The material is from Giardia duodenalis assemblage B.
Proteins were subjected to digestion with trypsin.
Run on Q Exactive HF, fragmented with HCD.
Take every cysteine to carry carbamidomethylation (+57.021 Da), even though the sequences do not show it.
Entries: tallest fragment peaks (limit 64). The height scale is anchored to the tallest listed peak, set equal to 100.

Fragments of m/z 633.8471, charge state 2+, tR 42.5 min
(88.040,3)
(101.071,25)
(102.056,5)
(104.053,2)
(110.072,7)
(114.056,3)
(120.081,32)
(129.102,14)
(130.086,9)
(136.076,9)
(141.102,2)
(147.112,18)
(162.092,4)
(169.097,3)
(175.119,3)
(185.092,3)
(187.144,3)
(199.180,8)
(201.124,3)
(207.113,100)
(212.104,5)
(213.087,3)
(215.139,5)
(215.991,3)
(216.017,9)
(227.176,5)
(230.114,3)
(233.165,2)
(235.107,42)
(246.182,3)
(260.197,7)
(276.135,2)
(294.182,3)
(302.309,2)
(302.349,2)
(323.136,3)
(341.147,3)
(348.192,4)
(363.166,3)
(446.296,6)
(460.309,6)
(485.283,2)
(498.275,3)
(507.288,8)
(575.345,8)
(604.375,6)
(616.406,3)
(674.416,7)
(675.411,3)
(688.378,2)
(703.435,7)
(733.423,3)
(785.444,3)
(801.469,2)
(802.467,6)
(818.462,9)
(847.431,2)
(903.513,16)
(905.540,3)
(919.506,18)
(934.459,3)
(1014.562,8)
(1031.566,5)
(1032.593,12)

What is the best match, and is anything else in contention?
SFLTDSGISIVK [fairly high, 90%]

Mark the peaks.
147.112,y(1) +K
246.182,y(2) +V
446.296,y(4) +SI
616.406,y(6) +GI
703.435,y(7) +S
818.462,y(8) +D
919.506,y(9) +T
1032.593,y(10) +L
235.107,b(2) +SF
348.192,b(3) +L
129.102,y(1)-18
130.086,y(1)-17
207.113,a(2)
187.144,int LT-28
201.124,int IS
215.139,int LT
88.040,immonium D
120.081,immonium F

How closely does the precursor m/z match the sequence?
theoretical_mz=633.8506; error=-5.6 ppm.

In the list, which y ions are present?
y1, y2, y4, y6, y7, y8, y9 and y10.

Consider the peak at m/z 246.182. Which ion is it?
Assignment for m/z 246.182: y(2), i.e. the last 2 residues (VK), charge 1+.

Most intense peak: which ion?
m/z 207.113, ion a(2), the first 2 residues (SF), charge 1+, minus CO.